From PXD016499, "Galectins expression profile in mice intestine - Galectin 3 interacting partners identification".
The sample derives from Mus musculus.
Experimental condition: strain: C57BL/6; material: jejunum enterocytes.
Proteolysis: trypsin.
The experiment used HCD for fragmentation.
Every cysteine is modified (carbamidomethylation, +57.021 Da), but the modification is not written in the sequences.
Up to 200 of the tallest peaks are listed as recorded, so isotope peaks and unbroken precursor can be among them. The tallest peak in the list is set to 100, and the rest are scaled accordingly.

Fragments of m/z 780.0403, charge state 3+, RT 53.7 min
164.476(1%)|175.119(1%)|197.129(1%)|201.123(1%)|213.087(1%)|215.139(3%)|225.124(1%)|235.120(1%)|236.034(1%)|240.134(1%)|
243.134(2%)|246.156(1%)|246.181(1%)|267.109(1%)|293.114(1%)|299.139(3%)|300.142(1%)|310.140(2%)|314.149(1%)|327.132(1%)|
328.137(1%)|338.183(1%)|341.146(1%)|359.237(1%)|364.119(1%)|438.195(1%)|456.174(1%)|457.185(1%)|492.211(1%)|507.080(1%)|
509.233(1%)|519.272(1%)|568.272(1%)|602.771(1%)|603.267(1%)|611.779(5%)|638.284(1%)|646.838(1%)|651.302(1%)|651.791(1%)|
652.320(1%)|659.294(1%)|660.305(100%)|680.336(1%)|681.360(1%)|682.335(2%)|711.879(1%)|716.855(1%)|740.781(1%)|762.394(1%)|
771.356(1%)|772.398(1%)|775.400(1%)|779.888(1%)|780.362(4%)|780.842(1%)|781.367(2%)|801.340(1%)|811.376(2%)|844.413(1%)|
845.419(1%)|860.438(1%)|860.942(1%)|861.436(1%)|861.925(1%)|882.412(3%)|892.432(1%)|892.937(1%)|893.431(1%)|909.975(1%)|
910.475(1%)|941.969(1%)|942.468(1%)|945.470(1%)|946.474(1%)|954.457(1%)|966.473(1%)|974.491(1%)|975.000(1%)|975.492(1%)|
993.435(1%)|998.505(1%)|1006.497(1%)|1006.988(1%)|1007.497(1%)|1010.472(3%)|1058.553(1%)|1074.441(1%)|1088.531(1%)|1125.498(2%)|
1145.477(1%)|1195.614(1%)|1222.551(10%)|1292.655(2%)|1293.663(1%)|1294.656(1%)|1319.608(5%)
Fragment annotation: 175.119 is y1 +R | 338.183 is y2 +Y | 568.272 is y4 +TE | 681.360 is y5 +L | 844.413 is y6 +Y | 945.470 is y7 +T | 1058.553 is y8 +L | 1195.614 is y9 +H | 1292.655 is y10 +P | 646.838 is y10^2+ | 775.400 is y12^2+ +EK | 892.432 is y14^2+ +SM[Oxidation] | 941.969 is y15^2+ +V | 1006.497 is y16^2+ +E | 327.132 is b2 +YY | 456.174 is b3 +E | 860.438 is y14-CH4SO^2+ | 974.491 is y16-CH4SO^2+ | 299.139 is a2 | 300.142 is a2 13C | 328.137 is b2 13C | 845.419 is y6 13C | 860.942 is y14-CH4SO^2+ 13C | 861.436 is y14-CH4SO^2+ 13C2 | 892.937 is y14^2+ 13C | 893.431 is y14^2+ 13C2 | 942.468 is y15^2+ 13C | 946.474 is y7 13C | 975.000 is y16-CH4SO^2+ 13C | 1293.663 is y10 13C | 1294.656 is y10 13C2
Top hit: YYEVSM[Oxidation]EKPHLTYLTEYR [good, 90%]
Mods: oxidation on M6
Theoretical neutral mass: 2337.0987 Da
Precursor error: +0.1 ppm
Bonds covered: 13 of 17
Protein match: Coronin-2A (Coro2a, Q8C0P5)
Location: 297-314
Neutral mass: 2337.099 Da
Stretches of unproven order: S5-M6, E7-K8, T15-E16